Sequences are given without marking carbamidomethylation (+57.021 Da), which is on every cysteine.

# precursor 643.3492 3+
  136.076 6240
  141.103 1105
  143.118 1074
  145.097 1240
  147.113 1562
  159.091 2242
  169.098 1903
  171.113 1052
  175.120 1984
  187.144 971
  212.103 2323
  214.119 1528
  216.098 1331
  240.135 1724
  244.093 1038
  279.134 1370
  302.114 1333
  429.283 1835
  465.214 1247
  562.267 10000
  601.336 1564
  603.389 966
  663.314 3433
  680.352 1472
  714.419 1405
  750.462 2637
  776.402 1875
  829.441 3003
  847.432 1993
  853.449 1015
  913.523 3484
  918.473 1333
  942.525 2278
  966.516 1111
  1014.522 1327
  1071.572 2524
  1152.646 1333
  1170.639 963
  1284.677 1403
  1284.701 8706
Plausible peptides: {"KVIVYFYPAALTPGCTK": "99%"}
Modifications: only the fixed ones | Formula: C92H142N20O23S | Precursor mass error: -1.0 ppm | Cleavages seen: 10 of 16 | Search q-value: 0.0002 | Protein match: thioredoxin-dependent peroxiredoxin (bcp2, A0ABY3Z5G8) | Residues: 33-49
Peak identities:
136.076: Y immonium
141.103: int(PA-CO)
147.113: y1
169.098: int(PA)
240.135: int(PAA)
465.214: y4
562.267: y5
603.389: b5
663.314: y6
750.462: b6
776.402: y7
847.432: y8
913.523: b7
918.473: y9
1152.646: b10

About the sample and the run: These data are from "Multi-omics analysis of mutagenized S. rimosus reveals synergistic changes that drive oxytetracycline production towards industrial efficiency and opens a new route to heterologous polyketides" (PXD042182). Source species: Streptomyces rimosus subsp. rimosus. Proteolytic enzyme: trypsin. Acquisition was done on Q Exactive HF. The peak lists were processed by MaxQuant, which moves fragments of known charge to their 1+ m/z.